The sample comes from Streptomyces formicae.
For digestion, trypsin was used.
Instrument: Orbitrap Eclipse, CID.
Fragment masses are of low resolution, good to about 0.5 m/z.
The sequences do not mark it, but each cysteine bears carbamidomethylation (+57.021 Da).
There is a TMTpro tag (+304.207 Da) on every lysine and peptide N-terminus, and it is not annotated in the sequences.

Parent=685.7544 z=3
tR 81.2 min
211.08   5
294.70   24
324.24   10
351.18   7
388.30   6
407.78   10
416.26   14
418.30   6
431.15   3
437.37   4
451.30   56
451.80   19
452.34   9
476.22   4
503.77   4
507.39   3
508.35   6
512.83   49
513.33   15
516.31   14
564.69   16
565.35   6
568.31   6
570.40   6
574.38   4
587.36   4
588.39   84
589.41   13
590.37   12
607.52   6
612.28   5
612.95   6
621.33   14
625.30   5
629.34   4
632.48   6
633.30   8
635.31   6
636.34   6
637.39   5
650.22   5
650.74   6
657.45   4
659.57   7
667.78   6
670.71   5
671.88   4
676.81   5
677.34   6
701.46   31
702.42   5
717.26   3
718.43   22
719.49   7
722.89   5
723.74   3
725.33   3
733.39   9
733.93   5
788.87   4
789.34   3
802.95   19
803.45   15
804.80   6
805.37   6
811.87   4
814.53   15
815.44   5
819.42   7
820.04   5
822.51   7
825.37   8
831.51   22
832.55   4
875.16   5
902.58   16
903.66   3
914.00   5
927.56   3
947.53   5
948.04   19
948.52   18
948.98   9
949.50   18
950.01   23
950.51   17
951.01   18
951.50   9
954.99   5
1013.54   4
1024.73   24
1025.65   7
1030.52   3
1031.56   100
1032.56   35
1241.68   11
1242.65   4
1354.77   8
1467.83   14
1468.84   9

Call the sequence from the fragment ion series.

The neutral mass of the precursor (m/z 685.7544, 3+) is 2054.241 Da.

y ions read from the C-terminal end; the starting point is water plus a proton (19.018):
y1 451.30: +432.28 = K(+304.21)
y2 588.39: +137.09 = H
y3 701.46: +113.07 = L/I
y4 814.53: +113.07 = L/I
y5 927.56: +113.03 = L/I
y6 1024.73: +97.17 = P
Delta (MH+ - last y): 1030.52 = a gap of unknown composition

b series | from N-terminus | start H+ (1.007):
b1 418.30: +417.29 = L/I with the terminal +304.21
b 718.43: +300.13 = perhaps H + Y, or N + W (order unknown)
b 831.51: +113.08 = L/I
b 902.58: +71.07 = A
b 1031.56: +128.98 = E
b 1241.68: +210.12 = perhaps L/I + P (order unknown)
b 1354.77: +113.09 = L/I
b 1467.83: +113.06 = L/I
End of the b ladder to MH+ - H2O: 569.41 = perhaps H + K(+304.21) (order unknown)

The steps fix L(300.13 Da)LAEPLLLHK, where a mass stands for residues that they leave open. L = Leu or Ile.

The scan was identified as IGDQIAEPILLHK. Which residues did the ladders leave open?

300.13 = GDQ (calculated 300.107)
Total: 2054.239 Da calculated, 2054.241 Da from the precursor.

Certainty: 99%
Marked peaks:
1031.56,b7
588.39,y2
451.30,y1
512.83,y6^2+
1032.56,b7 isotope
701.46,y3
294.70,y2^2+
1024.73,y6
831.51,b5
718.43,b4
802.95,b12^2+
451.80,b6^2+
564.69,b8^2+
902.58,b6
814.53,y4
1467.83,b11
621.33,b9^2+
516.31,b7^2+
416.26,b5^2+
589.41,y2 isotope
1241.68,b9
407.78,y4^2+
733.39,y10^2+
1468.84,b11 isotope
1354.77,b10
819.42,y12^2+
1025.65,y6 isotope
719.49,b4 isotope
570.40,y2-18
418.30,b1
702.42,y3 isotope
815.44,y4 isotope
832.55,b5 isotope
1013.54,b7-18
1242.65,b9 isotope
927.56,y5
903.66,b6 isotope